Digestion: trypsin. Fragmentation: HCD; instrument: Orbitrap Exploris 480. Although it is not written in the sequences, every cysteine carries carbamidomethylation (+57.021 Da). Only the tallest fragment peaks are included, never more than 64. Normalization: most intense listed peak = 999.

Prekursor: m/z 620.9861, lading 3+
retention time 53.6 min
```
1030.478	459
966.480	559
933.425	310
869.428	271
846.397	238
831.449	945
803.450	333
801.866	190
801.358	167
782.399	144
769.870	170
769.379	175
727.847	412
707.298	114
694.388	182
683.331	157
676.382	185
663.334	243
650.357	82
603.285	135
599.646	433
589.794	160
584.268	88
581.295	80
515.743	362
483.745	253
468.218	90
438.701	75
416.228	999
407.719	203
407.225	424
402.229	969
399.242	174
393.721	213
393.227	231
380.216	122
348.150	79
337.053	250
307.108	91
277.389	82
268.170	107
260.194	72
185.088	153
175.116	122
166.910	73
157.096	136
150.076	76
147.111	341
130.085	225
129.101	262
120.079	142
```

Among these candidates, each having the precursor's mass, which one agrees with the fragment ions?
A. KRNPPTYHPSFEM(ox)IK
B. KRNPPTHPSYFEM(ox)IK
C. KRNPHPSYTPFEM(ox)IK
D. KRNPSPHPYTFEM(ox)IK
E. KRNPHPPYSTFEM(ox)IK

Pick B, KRNPPTHPSYFEM(ox)IK. The number of matched b and y ions is 8 for A, 14 for B, 6 for C, 6 for D and 6 for E.

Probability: 0.99
Assigned peaks: [(147.111, "y1"), (260.194, "y2"), (407.225, "y3"), (683.331, "y5"), (846.397, "y6"), (933.425, "y7"), (1030.478, "y8"), (515.743, "y8^2+"), (584.268, "y9^2+"), (399.242, "b3"), (694.388, "b6"), (831.449, "b7"), (416.228, "b7^2+"), (589.794, "b10^2+"), (663.334, "b11^2+"), (727.847, "b12^2+"), (129.101, "y1-H2O"), (130.085, "y1-NH3"), (782.399, "y6-CH4SO"), (869.428, "y7-CH4SO"), (966.480, "y8-CH4SO"), (483.745, "y8-CH4SO^2+"), (268.170, "b2-NH3"), (676.382, "b6-H2O"), (407.719, "b7-NH3^2+"), (803.450, "a7"), (599.646, "p-CH4SO^3+"), (157.096, "int. PS-CO"), (185.088, "int. PS"), (348.150, "int. PSY"), (120.079, "imm. F")]